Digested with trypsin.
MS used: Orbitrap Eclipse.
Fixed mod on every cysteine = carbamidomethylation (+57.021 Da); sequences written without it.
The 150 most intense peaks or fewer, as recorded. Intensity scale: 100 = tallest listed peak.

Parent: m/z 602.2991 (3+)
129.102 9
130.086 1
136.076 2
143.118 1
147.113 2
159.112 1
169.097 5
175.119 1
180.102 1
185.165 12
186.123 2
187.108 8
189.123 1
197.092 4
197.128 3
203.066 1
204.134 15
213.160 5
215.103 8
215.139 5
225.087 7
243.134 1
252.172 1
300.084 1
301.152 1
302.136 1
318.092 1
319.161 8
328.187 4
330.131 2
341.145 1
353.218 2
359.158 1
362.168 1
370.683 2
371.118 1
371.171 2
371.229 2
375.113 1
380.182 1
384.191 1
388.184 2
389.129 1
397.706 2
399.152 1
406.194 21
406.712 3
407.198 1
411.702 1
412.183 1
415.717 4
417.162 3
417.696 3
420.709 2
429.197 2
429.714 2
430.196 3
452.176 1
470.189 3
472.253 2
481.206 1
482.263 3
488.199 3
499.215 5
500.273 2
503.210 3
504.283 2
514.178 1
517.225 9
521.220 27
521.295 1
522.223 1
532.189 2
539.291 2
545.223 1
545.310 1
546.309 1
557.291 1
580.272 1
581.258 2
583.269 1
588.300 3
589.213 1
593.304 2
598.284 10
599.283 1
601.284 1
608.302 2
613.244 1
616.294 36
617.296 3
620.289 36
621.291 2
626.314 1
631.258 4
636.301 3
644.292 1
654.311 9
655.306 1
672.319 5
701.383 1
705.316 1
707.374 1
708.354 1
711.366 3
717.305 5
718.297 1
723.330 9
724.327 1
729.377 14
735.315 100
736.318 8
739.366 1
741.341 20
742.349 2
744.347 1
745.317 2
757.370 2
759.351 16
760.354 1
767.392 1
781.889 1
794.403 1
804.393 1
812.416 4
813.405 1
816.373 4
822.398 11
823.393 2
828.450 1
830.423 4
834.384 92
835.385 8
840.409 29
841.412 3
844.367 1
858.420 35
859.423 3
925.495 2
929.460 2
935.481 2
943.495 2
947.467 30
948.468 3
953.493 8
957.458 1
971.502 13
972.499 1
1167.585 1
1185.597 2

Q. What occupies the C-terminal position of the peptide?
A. Lysine, symbol K.

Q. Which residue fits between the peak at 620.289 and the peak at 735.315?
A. Gap: 115.026 | Match: aspartate (D) | Residue mass: 115.027

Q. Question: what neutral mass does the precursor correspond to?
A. The calculation (m/z − 1.00728) × 3 returns 1803.875 Da.

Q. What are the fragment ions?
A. 129.102 (y1-H2O), 130.086 (y1-NH3), 147.113 (y1), 185.165 (internal VI-CO), 186.123 (y2-H2O), 187.108 (y2-NH3), 203.066 (internal DS), 204.134 (y2), 213.160 (internal VI), 215.103 (internal VD), 215.139 (a2), 243.134 (b2), 300.084 (internal DSD-H2O), 301.152 (y3-H2O), 302.136 (y3-NH3), 318.092 (internal DSD), 319.161 (y3), 328.187 (internal IVD), 330.131 (internal DVD), 353.218 (b3-H2O), 359.158 (y7-H2O++), 371.171 (b7-H2O++), 371.229 (b3), 375.113 (internal DSDG), 380.182 (b7++), 388.184 (y4-H2O), 389.129 (internal EGDS), 406.194 (y4), 407.198 (y4 M+1), 417.162 (internal DVDS), 417.696 (y8++), 420.709 (b8-H2O++), 429.197 (internal VDVD), 429.714 (b8++), 430.196 (internal KEGD), 482.263 (b4-H2O), 500.273 (b4), 503.210 (y5-H2O), 521.220 (y5), 522.223 (y5 M+1), 557.291 (b5), 593.304 (b11++), 616.294 (y12-NH3++), 620.289 (y6), 621.291 (y6 M+1), 654.311 (b6-H2O), 672.319 (b6), 717.305 (y7-H2O), 735.315 (y7), 736.318 (y7 M+1), 741.341 (b7-H2O), 742.349 (b7-H2O M+1), 759.351 (b7), 760.354 (b7 M+1), 816.373 (y8-H2O), 830.423 (a8), 834.384 (y8), 835.385 (y8 M+1), 840.409 (b8-H2O), 841.412 (b8-H2O M+1), 858.420 (b8), 859.423 (b8 M+1), 929.460 (y9-H2O), 947.467 (y9), 948.468 (y9 M+1), 953.493 (b9-H2O), 971.502 (b9), 972.499 (b9 M+1), 1167.585 (b11-H2O), 1185.597 (b11)

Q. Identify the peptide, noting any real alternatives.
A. EIKEGDSVIVDVDSDGK (prob. 99%)